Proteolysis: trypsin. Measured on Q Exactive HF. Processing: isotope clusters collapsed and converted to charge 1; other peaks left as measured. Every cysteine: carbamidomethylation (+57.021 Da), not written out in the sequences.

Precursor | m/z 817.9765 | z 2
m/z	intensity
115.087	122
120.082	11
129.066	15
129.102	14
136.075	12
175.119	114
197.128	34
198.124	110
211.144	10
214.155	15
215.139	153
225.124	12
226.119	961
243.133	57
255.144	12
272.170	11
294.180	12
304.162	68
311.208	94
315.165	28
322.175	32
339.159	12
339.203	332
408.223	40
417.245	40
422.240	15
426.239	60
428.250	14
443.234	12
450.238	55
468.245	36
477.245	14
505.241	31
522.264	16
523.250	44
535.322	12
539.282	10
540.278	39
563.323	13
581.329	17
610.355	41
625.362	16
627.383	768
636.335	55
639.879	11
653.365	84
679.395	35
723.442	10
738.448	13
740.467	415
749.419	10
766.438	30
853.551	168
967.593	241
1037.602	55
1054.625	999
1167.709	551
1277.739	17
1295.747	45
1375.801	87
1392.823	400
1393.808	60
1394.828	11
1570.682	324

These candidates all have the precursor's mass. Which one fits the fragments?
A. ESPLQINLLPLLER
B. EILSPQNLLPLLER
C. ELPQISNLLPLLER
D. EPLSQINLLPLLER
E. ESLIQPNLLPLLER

C

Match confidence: 99%
Matched peaks: 175.119 -> y1, 198.124 -> internal PQ-CO, 211.144 -> internal LP, 215.139 -> a2, 225.124 -> b2-H2O, 226.119 -> internal PQ, 243.133 -> b2, 304.162 -> y2, 315.165 -> internal ISN, 322.175 -> b3-H2O, 339.203 -> internal LPQ, 417.245 -> y3, 428.250 -> internal ISNL, 450.238 -> b4-H2O, 468.245 -> b4, 540.278 -> internal PQISN, 563.323 -> b5-H2O, 581.329 -> b5, 610.355 -> y5-NH3, 627.383 -> y5, 639.879 -> y11-NH3^2, 653.365 -> internal PQISNL, 723.442 -> y6-NH3, 740.467 -> y6, 853.551 -> y7, 967.593 -> y8, 1037.602 -> y9-NH3, 1054.625 -> y9, 1167.709 -> y10, 1375.801 -> y12-NH3, 1392.823 -> y12